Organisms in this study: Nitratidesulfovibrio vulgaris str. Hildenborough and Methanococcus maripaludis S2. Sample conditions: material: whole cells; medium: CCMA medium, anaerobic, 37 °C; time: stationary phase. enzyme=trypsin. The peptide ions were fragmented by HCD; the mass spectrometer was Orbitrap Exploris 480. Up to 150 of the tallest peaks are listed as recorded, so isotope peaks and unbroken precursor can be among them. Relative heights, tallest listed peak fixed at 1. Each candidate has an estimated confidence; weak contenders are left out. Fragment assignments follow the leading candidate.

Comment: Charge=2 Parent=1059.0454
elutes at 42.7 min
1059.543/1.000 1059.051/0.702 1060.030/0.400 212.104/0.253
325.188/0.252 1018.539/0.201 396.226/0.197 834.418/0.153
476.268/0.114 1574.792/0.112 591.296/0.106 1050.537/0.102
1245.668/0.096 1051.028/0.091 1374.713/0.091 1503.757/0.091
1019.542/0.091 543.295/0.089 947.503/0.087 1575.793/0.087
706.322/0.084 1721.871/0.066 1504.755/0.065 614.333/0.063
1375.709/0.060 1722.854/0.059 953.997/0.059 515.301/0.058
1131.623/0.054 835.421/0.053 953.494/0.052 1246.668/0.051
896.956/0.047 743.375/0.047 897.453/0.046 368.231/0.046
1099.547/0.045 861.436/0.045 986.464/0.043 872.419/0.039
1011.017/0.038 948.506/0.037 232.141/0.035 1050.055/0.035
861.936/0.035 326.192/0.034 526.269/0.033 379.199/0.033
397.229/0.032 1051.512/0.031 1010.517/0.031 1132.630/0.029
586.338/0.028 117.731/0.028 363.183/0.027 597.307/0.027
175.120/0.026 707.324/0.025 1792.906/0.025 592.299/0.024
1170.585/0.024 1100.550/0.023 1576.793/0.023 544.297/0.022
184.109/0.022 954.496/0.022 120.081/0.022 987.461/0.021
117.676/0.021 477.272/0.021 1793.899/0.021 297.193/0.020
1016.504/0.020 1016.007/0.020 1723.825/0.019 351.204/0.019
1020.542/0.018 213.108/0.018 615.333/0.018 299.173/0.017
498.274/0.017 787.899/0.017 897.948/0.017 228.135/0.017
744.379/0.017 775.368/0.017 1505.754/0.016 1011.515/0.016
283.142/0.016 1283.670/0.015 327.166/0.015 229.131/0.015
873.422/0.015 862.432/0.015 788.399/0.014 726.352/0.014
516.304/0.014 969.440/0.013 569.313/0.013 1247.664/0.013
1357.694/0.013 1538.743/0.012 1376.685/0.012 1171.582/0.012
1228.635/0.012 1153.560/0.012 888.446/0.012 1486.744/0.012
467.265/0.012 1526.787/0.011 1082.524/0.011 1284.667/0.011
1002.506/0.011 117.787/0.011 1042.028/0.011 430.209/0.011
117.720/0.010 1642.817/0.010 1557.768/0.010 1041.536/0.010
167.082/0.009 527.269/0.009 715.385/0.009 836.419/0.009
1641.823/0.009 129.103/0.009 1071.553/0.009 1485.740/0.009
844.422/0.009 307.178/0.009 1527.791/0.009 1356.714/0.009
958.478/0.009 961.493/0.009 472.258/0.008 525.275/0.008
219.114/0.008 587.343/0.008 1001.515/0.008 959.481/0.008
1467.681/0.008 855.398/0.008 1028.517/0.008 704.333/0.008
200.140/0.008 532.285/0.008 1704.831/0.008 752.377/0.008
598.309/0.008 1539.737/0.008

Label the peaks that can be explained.
120.081 (immonium F) | 175.120 (y1) | 184.109 (a2) | 200.140 (internal-NL-CO) | 212.104 (b2) | 213.108 (b2 iso1) | 219.114 (internal-AF) | 228.135 (internal-NL) | 232.141 (y2) | 297.193 (a3) | 299.173 (internal-NLA) | 307.178 (b3-H2O) | 325.188 (b3) | 326.192 (b3 iso1) | 363.183 (y3) | 368.231 (a4) | 379.199 (b4-NH3) | 396.226 (b4) | 397.229 (b4 iso1) | 476.268 (y4) | 477.272 (y4 iso1) | 515.301 (a5) | 516.304 (a5 iso1) | 526.269 (b5-NH3) | 527.269 (b5-NH3 iso1) | 543.295 (b5) | 544.297 (b5 iso1) | 586.338 (a6) | 587.343 (a6 iso1) | 591.296 (y5) | 592.299 (y5 iso1) | 597.307 (b6-NH3) | 598.309 (b6-NH3 iso1) | 614.333 (b6) | 615.333 (b6 iso1) | 706.322 (y6) | 707.324 (y6 iso1) | 715.385 (a7) | 726.352 (b7-NH3) | 743.375 (b7) | 744.379 (b7 iso1) | 752.377 (y13^2+) | 787.899 (y14^2+) | 788.399 (y14^2+ iso1) | 834.418 (y7) | 835.421 (y7 iso1) | 836.419 (y7 iso2) | 844.422 (a8) | 855.398 (b8-NH3) | 861.436 (y15^2+) | 861.936 (y15^2+ iso1) | 862.432 (y15^2+ iso2) | 872.419 (b8) | 873.422 (b8 iso1) | 888.446 (y16-NH3^2+) | 896.956 (y16^2+) | 897.453 (y16^2+ iso1) | 897.948 (y16^2+ iso2) | 947.503 (y8) | 948.506 (y8 iso1) | 953.494 (y17^2+) | 953.997 (y17^2+ iso1) | 954.496 (y17^2+ iso2) | 969.440 (b9-NH3) | 986.464 (b9) | 987.461 (b9 iso1) | 1001.515 (y9-NH3) | 1010.517 (y18^2+) | 1011.017 (y18^2+ iso1) | 1011.515 (y18^2+ iso2) | 1018.539 (y9) | 1019.542 (y9 iso1) | 1020.542 (y9 iso2) | 1050.537 (parent-NH3^2+) | 1059.051 (parent^2+) | 1071.553 (a10) | 1082.524 (b10-NH3) | 1099.547 (b10) | 1100.550 (b10 iso1) | 1131.623 (y10) | 1132.630 (y10 iso1) | 1153.560 (b11-NH3) | 1170.585 (b11) | 1171.582 (b11 iso1) | 1228.635 (y11-NH3) | 1245.668 (y11) | 1246.668 (y11 iso1) | 1247.664 (y11 iso2) | 1283.670 (b12) | 1284.667 (b12 iso1) | 1357.694 (y12-NH3) | 1374.713 (y12) | 1375.709 (y12 iso1) | 1485.740 (y13-H2O) | 1486.744 (y13-H2O iso1) | 1503.757 (y13) | 1504.755 (y13 iso1) | 1505.754 (y13 iso2) | 1526.787 (b14) | 1527.791 (b14 iso1) | 1557.768 (y14-NH3) | 1574.792 (y14) | 1575.793 (y14 iso1) | 1576.793 (y14 iso2) | 1641.823 (b15) | 1642.817 (b15 iso1) | 1704.831 (y15-NH3) | 1721.871 (y15) | 1792.906 (y16) | 1793.899 (y16 iso1)

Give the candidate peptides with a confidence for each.
PNLAFAEENIAIKDDLMGR
Confidence: very strong, 99%

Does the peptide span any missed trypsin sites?
1 altogether: after K13.

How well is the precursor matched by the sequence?
Taking 1059.0384 as the calculated m/z, the error equals +6.6 ppm.